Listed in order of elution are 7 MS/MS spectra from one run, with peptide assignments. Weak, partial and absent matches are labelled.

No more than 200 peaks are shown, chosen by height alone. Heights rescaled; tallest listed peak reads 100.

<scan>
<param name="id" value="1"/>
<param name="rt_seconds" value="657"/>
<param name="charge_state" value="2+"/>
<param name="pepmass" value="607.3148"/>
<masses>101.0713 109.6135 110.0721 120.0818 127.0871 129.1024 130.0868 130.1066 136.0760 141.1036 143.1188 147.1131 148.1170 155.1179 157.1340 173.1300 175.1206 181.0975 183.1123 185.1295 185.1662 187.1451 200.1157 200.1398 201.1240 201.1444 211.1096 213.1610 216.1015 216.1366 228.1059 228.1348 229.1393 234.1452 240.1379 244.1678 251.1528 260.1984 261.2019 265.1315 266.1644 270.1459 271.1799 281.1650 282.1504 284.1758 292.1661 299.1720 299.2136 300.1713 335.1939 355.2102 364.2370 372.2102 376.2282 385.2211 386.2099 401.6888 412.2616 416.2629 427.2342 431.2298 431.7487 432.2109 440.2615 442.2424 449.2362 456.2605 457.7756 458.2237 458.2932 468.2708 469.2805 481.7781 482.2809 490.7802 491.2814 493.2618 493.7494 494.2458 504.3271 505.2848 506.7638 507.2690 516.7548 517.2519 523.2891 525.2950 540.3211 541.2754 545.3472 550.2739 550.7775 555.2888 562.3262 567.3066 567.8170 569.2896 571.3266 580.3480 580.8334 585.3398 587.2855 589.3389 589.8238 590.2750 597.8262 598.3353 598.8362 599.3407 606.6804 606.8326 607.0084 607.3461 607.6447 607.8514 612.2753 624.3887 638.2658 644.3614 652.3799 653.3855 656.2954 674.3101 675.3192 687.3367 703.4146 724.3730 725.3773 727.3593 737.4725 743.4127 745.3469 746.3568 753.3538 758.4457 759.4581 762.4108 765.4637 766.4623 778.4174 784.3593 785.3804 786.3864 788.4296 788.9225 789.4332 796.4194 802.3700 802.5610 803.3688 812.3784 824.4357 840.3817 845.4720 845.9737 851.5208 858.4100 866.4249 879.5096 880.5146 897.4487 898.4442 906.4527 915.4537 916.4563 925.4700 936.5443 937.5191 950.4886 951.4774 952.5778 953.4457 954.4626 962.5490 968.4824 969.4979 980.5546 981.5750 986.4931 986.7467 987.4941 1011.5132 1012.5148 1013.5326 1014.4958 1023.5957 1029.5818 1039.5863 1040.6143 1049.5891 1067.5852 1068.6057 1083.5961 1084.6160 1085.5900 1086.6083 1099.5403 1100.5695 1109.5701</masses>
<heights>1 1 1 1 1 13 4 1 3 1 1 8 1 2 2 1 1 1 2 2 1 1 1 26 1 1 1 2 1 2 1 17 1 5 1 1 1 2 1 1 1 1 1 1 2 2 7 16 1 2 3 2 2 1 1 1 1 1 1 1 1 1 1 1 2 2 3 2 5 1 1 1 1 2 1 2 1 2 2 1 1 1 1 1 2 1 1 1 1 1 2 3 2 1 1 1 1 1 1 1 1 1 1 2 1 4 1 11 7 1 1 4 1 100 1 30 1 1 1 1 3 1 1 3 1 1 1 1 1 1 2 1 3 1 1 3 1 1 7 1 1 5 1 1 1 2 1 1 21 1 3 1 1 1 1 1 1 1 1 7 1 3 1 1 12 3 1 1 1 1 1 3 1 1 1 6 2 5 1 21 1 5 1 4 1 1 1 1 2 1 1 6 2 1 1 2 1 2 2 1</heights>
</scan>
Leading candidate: no reliable match

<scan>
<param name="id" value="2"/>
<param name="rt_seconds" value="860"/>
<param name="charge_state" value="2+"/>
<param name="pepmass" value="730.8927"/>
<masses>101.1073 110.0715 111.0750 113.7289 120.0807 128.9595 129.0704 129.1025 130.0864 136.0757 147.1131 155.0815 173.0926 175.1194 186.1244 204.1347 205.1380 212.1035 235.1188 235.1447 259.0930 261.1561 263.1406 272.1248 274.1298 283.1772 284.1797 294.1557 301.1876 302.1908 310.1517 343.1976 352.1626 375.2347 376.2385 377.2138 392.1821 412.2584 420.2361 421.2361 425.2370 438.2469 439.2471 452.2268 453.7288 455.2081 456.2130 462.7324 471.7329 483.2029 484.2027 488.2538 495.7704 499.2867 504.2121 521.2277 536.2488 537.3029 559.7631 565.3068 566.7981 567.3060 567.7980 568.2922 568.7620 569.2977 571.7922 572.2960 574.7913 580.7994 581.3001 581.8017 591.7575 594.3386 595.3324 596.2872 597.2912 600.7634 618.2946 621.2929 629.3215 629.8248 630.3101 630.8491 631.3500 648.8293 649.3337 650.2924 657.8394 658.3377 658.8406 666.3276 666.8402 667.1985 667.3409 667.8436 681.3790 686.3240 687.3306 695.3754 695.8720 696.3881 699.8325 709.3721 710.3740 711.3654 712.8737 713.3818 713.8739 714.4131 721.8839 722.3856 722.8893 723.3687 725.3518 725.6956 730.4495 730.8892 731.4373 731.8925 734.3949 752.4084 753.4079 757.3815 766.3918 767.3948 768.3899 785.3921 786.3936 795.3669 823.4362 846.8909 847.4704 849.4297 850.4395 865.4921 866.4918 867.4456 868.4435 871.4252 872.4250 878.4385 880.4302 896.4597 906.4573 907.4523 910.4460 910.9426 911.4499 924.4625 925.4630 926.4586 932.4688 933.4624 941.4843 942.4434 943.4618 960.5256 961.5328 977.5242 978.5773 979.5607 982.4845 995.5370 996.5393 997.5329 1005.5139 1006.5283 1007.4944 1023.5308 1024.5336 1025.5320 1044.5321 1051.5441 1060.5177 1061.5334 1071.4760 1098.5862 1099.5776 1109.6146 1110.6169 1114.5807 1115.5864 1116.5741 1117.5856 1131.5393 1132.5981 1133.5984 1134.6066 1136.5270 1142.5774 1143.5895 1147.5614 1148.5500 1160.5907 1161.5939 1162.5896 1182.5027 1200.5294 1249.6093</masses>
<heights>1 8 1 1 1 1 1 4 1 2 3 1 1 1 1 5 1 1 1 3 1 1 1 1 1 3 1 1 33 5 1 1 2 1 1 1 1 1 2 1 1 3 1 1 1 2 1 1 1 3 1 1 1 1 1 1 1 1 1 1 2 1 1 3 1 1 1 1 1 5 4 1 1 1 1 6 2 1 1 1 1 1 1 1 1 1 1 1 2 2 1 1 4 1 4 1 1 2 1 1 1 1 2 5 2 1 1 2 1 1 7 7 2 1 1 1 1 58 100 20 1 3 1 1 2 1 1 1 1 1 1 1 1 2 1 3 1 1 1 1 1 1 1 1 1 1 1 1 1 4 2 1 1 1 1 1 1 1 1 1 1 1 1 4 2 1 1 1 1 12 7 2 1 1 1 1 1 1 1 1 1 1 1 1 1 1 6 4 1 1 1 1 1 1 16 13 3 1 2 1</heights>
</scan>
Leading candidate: AE[+14.0157]HMILGTGVHPGK, probability 70%; another sequence or form, probability 30%
What each peak is: K immonium 101.11, H immonium 110.07, H immonium M+1 111.08, y(1)-H2O 129.10, y(1)-NH3 130.09, y(1) 147.11, int. PG 155.08, y(2)-H2O 186.12, y(2) 204.13, y(2) M+1 205.14, int. HP 235.12, y(3)-H2O 283.18, y(3)-H2O M+1 284.18, int. GVH 294.16, y(3) 301.19, y(3) M+1 302.19, b(3) 352.16, y(4)-H2O 420.24, y(4)-H2O M+1 421.24, y(4) 438.25, y(4) M+1 439.25, b(9)-H2O^2+ 453.73, a(4) 455.21, a(4) M+1 456.21, b(9)^2+ 462.73, b(4) 483.20, b(4) M+1 484.20, a(5) 568.29, a(5) M+1 569.30, b(11)-H2O^2+ 571.79, b(11)-H2O^2+ M+1 572.30, b(11)^2+ 580.80, b(11)^2+ M+1 581.30, b(11)^2+ M+2 581.80, y(6) 594.34, b(5) 596.29, b(5) M+1 597.29, b(12)^2+ 629.32, b(12)^2+ M+1 629.82, b(13)-H2O^2+ 648.83, b(13)-H2O^2+ M+1 649.33, b(13)^2+ 657.84, b(13)^2+ M+1 658.34, b(13)^2+ M+2 658.84, a(6) 681.38, b(6) 709.37, b(6) M+1 710.37, prec-H2O^2+ 721.88, prec-H2O^2+ M+1 722.39, prec-H2O^2+ M+2 722.89, prec^2+ 730.89, y(8)-H2O 734.39, y(8) 752.41, y(8) M+1 753.41, b(7) 766.39, b(7) M+1 767.39, b(8)-H2O 849.43, b(8)-H2O M+1 850.44, y(9) 865.49, y(9) M+1 866.49, b(8) 867.45, b(8) M+1 868.44, b(9)-H2O 906.46, b(9) 924.46, b(9) M+1 925.46, b(9) M+2 926.46, y(10) 978.58, a(10) 995.54, a(10) M+1 996.54, b(10)-H2O 1005.51, b(10) 1023.53, b(10) M+1 1024.53, b(10) M+2 1025.53, y(11) 1109.61, y(11) M+1 1110.62, a(11) 1132.60, a(11) M+1 1133.60, a(11) M+2 1134.61, b(11)-H2O 1142.58, b(11)-H2O M+1 1143.59, b(11) 1160.59, b(11) M+1 1161.59, b(11) M+2 1162.59

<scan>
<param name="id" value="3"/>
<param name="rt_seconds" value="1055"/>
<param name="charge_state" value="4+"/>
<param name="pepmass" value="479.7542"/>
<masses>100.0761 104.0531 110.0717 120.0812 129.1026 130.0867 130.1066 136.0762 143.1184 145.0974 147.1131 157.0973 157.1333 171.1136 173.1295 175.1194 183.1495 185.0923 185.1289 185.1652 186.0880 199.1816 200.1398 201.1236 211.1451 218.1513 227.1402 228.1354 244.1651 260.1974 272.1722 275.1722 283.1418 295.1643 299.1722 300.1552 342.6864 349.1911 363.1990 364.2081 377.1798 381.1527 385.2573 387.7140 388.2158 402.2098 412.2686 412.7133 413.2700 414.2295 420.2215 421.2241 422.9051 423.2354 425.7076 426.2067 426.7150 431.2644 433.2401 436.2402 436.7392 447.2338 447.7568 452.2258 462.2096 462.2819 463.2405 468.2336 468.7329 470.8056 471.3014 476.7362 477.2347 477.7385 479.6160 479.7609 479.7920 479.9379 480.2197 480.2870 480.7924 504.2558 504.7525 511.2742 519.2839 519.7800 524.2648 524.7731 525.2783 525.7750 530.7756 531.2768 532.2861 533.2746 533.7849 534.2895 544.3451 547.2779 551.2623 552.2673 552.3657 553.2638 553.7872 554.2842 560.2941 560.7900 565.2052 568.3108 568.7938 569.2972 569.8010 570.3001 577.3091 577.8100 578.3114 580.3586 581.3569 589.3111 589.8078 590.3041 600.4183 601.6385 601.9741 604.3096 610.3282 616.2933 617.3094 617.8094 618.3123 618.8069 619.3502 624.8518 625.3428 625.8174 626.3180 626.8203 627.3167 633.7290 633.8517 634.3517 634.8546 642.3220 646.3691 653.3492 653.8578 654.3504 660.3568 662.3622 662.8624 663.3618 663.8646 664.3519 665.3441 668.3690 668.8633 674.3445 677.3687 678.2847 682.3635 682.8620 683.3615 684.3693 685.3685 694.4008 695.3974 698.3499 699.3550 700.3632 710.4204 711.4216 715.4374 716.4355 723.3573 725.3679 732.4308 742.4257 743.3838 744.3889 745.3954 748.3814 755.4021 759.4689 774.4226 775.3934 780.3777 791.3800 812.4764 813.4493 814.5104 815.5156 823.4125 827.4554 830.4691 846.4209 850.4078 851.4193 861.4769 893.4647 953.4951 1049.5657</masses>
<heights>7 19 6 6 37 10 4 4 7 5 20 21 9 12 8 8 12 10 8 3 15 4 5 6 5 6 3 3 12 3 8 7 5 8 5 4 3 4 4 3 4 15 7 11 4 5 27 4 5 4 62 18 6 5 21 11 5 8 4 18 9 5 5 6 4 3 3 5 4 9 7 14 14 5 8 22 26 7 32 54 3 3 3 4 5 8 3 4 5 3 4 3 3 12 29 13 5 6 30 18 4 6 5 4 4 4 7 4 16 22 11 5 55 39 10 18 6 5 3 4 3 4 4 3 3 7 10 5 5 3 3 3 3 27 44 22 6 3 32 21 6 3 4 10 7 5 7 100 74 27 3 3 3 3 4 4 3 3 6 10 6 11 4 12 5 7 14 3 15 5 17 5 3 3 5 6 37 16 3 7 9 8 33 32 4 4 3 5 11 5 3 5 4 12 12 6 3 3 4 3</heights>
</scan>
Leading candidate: KRGHTQDEIANIMGTSR with an M+2 precursor, probability 75%; KRGHTQDEIAN[+0.9840]IMGTSR with an M+1 precursor, probability 15%
Either deamidation, or the instrument picked a heavier isotope.
What each peak is for the leading candidate: M immonium 104.05, H immonium 110.07, y(1) 175.12, y(3) 363.20, y(4)-H2O 402.21, y(4) 420.22, y(4) M+1 421.22, b(8)^2+ 476.74, b(8)^2+ M+1 477.23, b(8)^2+ M+2 477.74, b(9)-H2O^2+ 524.26, b(9)^2+ 533.27, y(5) 551.26, y(5) M+1 552.27, b(10)^2+ 568.79, b(10)^2+ M+1 569.30, b(10)^2+ M+2 569.80, b(10)^2+ M+3 570.30, b(11)-NH3^2+ 617.31, b(11)-NH3^2+ M+1 617.81, b(11)-NH3^2+ M+2 618.31, b(11)^2+ 625.82, b(11)^2+ M+1 626.32, b(11)^2+ M+2 626.82, b(11)^2+ M+3 627.32, y(6) 664.35, b(12)^2+ 682.36, b(12)^2+ M+1 682.86, b(12)^2+ M+2 683.36, b(7) 823.41

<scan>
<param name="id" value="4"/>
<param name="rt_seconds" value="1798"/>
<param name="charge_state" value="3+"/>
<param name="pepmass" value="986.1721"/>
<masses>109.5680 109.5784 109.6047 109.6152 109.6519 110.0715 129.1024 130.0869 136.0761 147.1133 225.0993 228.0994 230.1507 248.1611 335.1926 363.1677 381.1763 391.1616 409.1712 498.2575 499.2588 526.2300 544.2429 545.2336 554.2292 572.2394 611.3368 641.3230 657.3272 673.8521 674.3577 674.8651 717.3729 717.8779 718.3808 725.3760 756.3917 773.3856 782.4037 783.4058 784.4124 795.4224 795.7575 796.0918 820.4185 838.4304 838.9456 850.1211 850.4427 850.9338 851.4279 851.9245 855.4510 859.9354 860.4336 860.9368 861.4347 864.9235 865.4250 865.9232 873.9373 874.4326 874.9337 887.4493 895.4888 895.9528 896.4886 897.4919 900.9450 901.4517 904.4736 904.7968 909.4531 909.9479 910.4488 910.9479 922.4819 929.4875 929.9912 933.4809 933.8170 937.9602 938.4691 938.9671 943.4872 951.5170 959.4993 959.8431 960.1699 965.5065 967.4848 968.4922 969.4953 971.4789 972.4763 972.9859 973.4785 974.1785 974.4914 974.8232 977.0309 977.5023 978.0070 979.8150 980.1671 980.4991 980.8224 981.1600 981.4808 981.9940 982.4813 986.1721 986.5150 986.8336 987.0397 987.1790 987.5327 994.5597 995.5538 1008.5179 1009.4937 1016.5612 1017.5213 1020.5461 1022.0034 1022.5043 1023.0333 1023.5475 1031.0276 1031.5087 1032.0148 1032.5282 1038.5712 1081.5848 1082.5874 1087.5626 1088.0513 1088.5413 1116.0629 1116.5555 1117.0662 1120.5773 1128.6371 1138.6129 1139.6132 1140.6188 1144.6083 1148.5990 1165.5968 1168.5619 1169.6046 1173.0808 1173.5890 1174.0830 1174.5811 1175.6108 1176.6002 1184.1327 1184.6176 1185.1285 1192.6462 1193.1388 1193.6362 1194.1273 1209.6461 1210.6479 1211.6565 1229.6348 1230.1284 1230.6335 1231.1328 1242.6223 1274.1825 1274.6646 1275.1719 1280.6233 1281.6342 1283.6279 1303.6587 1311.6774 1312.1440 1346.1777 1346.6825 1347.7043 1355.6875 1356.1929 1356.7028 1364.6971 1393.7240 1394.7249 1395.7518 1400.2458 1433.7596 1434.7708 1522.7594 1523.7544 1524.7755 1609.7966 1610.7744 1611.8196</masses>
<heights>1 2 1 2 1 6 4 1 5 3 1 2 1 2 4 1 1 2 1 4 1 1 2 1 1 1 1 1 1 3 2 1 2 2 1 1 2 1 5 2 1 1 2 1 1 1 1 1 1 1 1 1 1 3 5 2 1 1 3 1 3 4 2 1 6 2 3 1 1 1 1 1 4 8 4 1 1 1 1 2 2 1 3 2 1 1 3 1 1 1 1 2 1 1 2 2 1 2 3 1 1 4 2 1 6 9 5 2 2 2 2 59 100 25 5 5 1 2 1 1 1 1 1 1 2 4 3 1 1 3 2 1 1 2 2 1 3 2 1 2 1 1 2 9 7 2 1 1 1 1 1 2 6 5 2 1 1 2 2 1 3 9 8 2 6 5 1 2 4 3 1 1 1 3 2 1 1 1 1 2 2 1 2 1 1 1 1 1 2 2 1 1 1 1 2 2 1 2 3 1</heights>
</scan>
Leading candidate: GTSYYPQDRVLIESHAGSVIGNIYSTK with an M+1 precursor, probability 99%
What each peak is: H immonium 110.07, y(1)-H2O 129.10, y(1)-NH3 130.09, Y immonium 136.08, y(1) 147.11, int. SH 225.10, b(3)-H2O 228.10, y(2)-H2O 230.15, y(2) 248.16, y(3) 335.19, a(4) 381.18, b(4)-H2O 391.16, b(4) 409.17, y(4) 498.26, y(4) M+1 499.26, b(9)-NH3^2+ 526.23, a(5) 544.24, b(5)-H2O 554.23, b(5) 572.24, y(5) 611.34, y(13)^2+ 673.85, y(13)^2+ M+1 674.36, y(13)^2+ M+2 674.87, y(14)^2+ 717.37, y(14)^2+ M+1 717.88, y(14)^2+ M+2 718.38, y(6) 725.38, y(15)-NH3^2+ 773.39, y(7) 782.40, y(7) M+1 783.41, y(7) M+2 784.41, y(16)^2+ 838.43, b(15)-H2O^2+ 864.92, b(15)-NH3^2+ 865.43, b(15)-NH3^2+ M+1 865.92, b(15)^2+ 873.94, b(15)^2+ M+1 874.43, b(15)^2+ M+2 874.93, y(8) 895.49, y(8) M+1 896.49, y(8) M+2 897.49, b(16)-NH3^2+ 900.95, b(16)-NH3^2+ M+1 901.45, b(16)^2+ 909.45, b(16)^2+ M+1 909.95, b(16)^2+ M+2 910.45, b(16)^2+ M+3 910.95, b(17)^2+ 937.96, b(17)^2+ M+1 938.47, b(17)^2+ M+2 938.97, b(18)-H2O^2+ 972.48, b(18)-H2O^2+ M+1 972.99, prec-H2O^3+ 979.82, prec-NH3^3+ 980.17, prec-NH3^3+ M+1 980.50, b(18)^2+ 981.48, y(9) 994.56, b(19)-H2O^2+ 1022.00, b(19)-NH3^2+ 1022.50, b(19)^2+ 1031.03, y(10) 1081.58, y(10) M+1 1082.59, b(20)^2+ 1087.56, b(21)^2+ 1116.06, b(21)^2+ M+1 1116.56, b(21)^2+ M+2 1117.07, y(11) 1138.61, y(11) M+1 1139.61, y(11) M+2 1140.62, b(22)^2+ 1173.08, b(22)^2+ M+1 1173.59, b(22)^2+ M+2 1174.08, b(22)^2+ M+3 1174.58, y(22)-NH3^2+ 1184.13, y(22)^2+ 1192.65, y(22)^2+ M+1 1193.14, y(22)^2+ M+2 1193.64, y(12) 1209.65, y(12) M+1 1210.65, y(12) M+2 1211.66, b(23)^2+ 1229.63, b(23)^2+ M+1 1230.13, b(23)^2+ M+2 1230.63, b(23)^2+ M+3 1231.13, y(23)^2+ 1274.18, b(11) 1280.62, b(11) M+1 1281.63, b(25)-NH3^2+ 1346.18, b(25)-NH3^2+ M+1 1346.68, y(24)^2+ 1355.69, y(24)^2+ M+1 1356.19, y(24)^2+ M+2 1356.70, b(12) 1393.72, b(12) M+1 1394.72, y(14) 1433.76, y(14) M+1 1434.77, b(13) 1522.76, b(13) M+1 1523.75, b(14) 1609.80

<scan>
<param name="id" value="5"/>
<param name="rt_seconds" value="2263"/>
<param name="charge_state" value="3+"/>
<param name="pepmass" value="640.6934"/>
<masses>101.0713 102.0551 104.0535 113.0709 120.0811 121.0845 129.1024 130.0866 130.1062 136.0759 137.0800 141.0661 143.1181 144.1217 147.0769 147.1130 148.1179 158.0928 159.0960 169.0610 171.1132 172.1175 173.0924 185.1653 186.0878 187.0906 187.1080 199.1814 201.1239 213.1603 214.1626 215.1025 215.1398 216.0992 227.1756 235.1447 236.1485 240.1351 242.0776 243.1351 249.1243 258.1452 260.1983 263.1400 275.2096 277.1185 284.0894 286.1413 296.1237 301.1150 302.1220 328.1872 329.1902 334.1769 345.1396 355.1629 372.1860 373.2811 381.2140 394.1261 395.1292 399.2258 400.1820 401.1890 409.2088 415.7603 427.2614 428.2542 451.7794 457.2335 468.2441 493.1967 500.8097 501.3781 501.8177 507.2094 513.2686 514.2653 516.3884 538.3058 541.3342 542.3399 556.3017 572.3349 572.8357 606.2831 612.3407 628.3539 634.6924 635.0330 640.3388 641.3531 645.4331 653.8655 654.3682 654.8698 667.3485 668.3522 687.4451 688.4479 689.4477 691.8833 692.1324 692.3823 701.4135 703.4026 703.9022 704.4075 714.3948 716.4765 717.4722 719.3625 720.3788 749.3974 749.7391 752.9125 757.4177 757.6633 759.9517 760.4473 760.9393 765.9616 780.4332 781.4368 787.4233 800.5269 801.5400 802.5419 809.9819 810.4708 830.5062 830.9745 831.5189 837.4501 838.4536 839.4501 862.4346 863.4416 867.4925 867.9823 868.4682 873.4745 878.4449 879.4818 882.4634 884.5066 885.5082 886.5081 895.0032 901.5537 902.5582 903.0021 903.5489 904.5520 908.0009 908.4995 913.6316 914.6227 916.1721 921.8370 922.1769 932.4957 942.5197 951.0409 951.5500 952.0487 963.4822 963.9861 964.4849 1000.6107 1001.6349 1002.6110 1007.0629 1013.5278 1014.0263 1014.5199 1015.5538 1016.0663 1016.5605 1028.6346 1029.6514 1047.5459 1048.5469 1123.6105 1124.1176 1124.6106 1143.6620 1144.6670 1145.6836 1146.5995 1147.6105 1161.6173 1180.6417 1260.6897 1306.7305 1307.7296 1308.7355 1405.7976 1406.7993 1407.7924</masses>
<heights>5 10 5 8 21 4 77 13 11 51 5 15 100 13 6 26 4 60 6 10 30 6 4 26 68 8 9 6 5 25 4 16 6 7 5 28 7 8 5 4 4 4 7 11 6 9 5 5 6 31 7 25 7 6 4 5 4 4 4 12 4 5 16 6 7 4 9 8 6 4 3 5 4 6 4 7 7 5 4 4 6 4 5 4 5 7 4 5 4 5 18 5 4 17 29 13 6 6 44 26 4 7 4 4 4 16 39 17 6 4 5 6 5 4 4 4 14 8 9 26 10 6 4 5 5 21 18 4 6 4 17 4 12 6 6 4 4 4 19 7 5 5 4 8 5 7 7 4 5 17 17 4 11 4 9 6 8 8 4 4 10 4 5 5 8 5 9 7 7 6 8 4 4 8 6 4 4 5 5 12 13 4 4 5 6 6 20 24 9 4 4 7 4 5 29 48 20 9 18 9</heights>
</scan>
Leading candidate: NADVIVYDDLIGEKLLK with an M+2 precursor, probability 99%
What each peak is: E immonium 102.06, y(1)-H2O 129.10, y(1)-NH3 130.09, y(1)-H2O M+1 130.11, Y immonium 136.08, Y immonium M+1 137.08, y(1) 147.11, y(1) M+1 148.12, a(2) 158.09, a(2) M+1 159.10, b(2)-NH3 169.06, b(2) 186.09, b(2) M+1 187.09, y(2) 260.20, b(3)-NH3 284.09, int. ADV 286.14, b(3) 301.12, int. DVI 328.19, int. DVI M+1 329.19, a(4) 372.19, y(3) 373.28, int. YDD 394.13, int. YDD M+1 395.13, int. ADVI 399.23, b(4) 400.18, b(4) M+1 401.19, int. IGEK 428.25, int. DDLI 457.23, int. VYDD 493.20, y(4) 501.38, int. YDDL 507.21, b(5) 513.27, y(10)^2+ 572.33, y(10)^2+ M+1 572.84, b(6) 612.34, y(11)^2+ 653.87, y(11)^2+ M+1 654.37, y(11)^2+ M+2 654.87, y(6) 687.45, y(6) M+1 688.45, y(6) M+2 689.45, y(12)^2+ 703.40, y(12)^2+ M+1 703.90, y(12)^2+ M+2 704.41, y(13)^2+ 759.95, y(13)^2+ M+1 760.45, y(7) 800.53, y(9) 1028.63, y(10) 1143.66, y(10) M+1 1144.67, y(11) 1306.73, y(11) M+1 1307.73, y(11) M+2 1308.74, y(12) 1405.80, y(12) M+1 1406.80, y(12) M+2 1407.79

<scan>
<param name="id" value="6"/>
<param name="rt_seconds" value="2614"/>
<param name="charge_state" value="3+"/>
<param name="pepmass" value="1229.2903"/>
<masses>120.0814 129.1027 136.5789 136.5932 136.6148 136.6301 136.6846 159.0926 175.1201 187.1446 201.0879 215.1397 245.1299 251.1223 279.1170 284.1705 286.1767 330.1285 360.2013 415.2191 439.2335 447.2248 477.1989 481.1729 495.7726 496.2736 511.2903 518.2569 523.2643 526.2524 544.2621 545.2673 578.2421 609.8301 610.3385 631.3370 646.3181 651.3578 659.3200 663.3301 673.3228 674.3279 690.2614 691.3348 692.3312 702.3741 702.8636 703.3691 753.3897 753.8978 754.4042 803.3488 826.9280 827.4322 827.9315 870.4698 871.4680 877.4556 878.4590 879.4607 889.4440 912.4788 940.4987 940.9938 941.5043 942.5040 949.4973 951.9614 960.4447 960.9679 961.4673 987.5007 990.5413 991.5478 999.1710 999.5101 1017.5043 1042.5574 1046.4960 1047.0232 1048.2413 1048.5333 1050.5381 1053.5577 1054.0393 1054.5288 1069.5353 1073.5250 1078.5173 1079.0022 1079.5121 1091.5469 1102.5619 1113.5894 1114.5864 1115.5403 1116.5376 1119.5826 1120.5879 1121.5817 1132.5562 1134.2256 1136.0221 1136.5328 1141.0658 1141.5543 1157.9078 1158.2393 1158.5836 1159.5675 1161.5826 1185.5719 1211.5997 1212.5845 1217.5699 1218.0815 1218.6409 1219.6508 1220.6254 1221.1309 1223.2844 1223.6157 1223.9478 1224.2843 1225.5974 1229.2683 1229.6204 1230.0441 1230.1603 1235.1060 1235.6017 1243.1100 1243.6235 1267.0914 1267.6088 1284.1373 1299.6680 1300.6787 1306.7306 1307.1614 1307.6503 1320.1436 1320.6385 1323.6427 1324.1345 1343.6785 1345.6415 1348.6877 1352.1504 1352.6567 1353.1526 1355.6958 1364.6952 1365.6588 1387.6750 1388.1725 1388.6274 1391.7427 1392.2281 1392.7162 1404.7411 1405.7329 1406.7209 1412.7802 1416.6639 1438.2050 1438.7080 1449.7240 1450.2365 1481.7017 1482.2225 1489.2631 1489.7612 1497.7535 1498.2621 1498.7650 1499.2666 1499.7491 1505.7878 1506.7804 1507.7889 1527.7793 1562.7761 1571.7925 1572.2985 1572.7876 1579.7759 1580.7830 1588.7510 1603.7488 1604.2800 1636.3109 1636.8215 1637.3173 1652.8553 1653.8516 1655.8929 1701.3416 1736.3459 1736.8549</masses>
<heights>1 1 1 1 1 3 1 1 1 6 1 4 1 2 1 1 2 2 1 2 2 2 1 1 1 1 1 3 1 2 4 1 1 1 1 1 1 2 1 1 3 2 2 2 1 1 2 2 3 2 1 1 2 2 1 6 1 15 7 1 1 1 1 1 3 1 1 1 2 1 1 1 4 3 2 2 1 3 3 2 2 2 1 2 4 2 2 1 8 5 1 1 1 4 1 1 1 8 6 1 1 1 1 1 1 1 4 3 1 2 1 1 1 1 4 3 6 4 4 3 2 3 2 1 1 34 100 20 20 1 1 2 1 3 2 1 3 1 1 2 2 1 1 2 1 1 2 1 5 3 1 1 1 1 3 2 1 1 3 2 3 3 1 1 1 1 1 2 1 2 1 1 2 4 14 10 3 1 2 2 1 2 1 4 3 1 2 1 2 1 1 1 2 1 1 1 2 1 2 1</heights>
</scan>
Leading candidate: unassigned

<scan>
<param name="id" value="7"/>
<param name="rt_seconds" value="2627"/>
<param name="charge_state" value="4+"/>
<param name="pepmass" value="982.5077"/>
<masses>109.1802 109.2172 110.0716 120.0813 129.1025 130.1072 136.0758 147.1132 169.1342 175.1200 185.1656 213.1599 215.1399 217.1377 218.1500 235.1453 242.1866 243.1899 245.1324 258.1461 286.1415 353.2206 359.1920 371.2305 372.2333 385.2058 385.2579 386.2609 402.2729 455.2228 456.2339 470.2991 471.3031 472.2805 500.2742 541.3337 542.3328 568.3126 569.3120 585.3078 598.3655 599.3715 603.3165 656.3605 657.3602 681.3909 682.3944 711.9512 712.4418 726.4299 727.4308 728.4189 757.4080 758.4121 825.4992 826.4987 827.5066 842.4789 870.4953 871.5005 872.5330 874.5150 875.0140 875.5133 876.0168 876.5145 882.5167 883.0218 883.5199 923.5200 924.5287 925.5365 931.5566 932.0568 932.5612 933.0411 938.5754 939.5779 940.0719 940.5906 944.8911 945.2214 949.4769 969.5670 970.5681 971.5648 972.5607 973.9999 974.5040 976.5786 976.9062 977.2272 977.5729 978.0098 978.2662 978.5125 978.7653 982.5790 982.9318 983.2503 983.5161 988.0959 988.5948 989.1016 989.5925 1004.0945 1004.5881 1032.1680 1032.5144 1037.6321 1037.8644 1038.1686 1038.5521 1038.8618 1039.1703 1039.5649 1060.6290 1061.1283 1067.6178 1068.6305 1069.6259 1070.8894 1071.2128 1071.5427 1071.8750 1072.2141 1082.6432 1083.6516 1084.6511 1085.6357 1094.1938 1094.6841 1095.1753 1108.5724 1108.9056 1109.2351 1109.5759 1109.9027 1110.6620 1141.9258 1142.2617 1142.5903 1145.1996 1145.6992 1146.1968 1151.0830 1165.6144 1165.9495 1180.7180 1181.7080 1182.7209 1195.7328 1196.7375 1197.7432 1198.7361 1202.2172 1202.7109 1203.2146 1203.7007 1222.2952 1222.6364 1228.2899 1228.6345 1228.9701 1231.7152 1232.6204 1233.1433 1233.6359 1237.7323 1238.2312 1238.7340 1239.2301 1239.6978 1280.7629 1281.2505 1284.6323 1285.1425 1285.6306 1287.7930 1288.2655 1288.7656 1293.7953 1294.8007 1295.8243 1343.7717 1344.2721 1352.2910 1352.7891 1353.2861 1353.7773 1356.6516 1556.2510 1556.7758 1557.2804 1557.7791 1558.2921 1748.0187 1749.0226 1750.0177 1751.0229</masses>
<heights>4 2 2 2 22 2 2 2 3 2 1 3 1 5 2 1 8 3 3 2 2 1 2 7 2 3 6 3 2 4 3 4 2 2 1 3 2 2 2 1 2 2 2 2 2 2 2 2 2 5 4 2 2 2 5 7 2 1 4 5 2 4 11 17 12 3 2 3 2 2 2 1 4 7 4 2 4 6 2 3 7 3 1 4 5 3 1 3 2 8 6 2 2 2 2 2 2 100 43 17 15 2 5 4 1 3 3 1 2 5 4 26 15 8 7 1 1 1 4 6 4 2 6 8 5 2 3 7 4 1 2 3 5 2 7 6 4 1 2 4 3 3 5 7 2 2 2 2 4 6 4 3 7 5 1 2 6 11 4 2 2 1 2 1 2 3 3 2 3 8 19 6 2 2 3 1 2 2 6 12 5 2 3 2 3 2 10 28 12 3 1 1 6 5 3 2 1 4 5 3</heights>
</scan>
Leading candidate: not identified

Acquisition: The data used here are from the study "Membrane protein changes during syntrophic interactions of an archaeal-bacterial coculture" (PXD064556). Organisms in this study: Nitratidesulfovibrio vulgaris str. Hildenborough and Methanococcus maripaludis S2. Conditions of this sample: treatment: monoculture; material: whole cells; medium: CCMA medium, anaerobic, 37 °C; time: stationary phase. The protein sample was treated with trypsin for digestion. The fragmentation method was HCD, and the measurements were made on Orbitrap Exploris 480.